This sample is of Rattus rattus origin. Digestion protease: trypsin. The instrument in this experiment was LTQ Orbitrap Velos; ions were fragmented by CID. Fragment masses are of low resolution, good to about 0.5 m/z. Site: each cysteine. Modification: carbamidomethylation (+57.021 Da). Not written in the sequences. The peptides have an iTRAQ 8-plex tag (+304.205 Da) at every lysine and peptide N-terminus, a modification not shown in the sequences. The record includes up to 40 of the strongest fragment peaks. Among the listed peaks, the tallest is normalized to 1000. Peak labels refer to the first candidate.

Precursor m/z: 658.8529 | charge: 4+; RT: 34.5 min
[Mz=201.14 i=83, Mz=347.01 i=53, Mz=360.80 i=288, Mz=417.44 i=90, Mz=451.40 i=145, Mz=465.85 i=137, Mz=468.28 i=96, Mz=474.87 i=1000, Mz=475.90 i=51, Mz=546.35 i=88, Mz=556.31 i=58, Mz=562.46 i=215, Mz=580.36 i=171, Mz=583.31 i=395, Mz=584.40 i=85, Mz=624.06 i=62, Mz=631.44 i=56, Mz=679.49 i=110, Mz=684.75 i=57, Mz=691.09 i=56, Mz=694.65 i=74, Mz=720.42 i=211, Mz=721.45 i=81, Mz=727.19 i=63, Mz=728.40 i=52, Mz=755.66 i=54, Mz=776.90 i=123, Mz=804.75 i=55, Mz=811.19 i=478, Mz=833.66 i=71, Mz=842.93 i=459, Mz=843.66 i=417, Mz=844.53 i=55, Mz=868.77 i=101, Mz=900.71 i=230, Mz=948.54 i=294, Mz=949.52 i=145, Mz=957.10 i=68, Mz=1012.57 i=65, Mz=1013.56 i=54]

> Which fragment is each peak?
{"451.40": "y1", "580.36": "y2", "679.49": "y3", "694.65": "y6^2", "842.93": "y9^2", "900.71": "y10^2", "957.10": "y11^2", "468.28": "b1", "583.31": "b2", "720.42": "b3", "360.80": "b3^2", "833.66": "b4", "417.44": "b4^2", "948.54": "b5", "474.87": "b5^2", "562.46": "y9^3 or y2-H2O", "584.40": "b2 isotope", "721.45": "b3 isotope", "949.52": "b5 isotope"}

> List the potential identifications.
{"YDHLDPAEM(ox)EKVEK": "99%"}